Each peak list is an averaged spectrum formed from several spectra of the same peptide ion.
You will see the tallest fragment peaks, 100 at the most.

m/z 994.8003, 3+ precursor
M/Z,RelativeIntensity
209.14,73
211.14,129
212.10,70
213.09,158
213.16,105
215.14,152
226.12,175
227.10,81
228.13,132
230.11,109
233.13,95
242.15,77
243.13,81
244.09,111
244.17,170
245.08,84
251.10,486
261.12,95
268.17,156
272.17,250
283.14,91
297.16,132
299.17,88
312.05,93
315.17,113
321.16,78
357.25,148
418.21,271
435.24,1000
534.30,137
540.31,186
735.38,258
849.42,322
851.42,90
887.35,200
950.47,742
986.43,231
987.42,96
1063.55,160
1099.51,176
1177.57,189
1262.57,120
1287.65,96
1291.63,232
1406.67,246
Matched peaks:
y3 435.24
y4 534.30
y6 735.38
y7 849.42
y8 950.47
y9 1063.55
y12 1291.63
y13 1406.67
b8 887.35
b9 986.43
b10 1099.51
b11 1262.57
y2-17 321.16
y3-17 418.21
a2 251.10
internal-VL 213.16
internal-IT 215.14
internal-NI 228.13
internal-PY-28 233.13
internal-N(deam)E 245.08
internal-PY 261.12
internal-GTGV 315.17
Potential peptides:
1) DYGN(deam)EAVHVLYGTGVDGGNITNSNVPYR 90%
Mods: deamidation on N4 | Organism: Escherichia coli | Residues the ladder does not order: D1-H8, G12-V15, G17-N19, S23-N24, P26-R28

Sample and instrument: The origin of the sample is Escherichia coli. Precursors were fragmented using HCD.